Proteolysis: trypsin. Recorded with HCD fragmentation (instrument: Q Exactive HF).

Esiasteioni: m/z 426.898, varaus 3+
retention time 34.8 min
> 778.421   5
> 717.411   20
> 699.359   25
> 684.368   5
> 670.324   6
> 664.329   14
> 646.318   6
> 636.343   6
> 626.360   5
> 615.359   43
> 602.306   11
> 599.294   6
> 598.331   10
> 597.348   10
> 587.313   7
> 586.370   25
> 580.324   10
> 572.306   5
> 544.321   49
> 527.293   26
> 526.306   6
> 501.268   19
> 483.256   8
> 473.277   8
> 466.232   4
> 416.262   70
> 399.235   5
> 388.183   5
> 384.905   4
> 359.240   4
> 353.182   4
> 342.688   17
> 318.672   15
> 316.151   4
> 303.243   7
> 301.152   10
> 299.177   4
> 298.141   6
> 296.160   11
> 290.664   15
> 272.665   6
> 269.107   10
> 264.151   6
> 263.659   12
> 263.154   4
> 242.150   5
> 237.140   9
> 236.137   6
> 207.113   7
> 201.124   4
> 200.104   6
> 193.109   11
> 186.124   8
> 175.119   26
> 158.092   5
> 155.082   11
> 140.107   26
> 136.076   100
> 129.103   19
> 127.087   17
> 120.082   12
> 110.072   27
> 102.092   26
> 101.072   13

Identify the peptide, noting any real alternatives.
GKDSLYAQGK[Propionyl]R
Conf.: 90%

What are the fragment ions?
[(175.119, "y1"), (359.240, "y2"), (416.262, "y3"), (544.321, "y4"), (272.665, "y4²⁺"), (615.359, "y5"), (778.421, "y6"), (186.124, "b2"), (301.152, "b3"), (388.183, "b4"), (501.268, "b5"), (664.329, "b6"), (158.092, "y1-NH3"), (399.235, "y3-NH3"), (527.293, "y4-NH3"), (264.151, "y4-NH3²⁺"), (598.331, "y5-NH3"), (483.256, "b5-H2O"), (646.318, "b6-H2O"), (200.104, "int AQ"), (201.124, "int SL"), (242.150, "int GK[Propionyl]"), (298.141, "int DSL-H2O"), (316.151, "int DSL"), (101.072, "Q immonium"), (136.076, "Y immonium")]

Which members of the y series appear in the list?
y1, y2, y3, y4, y5 and y6.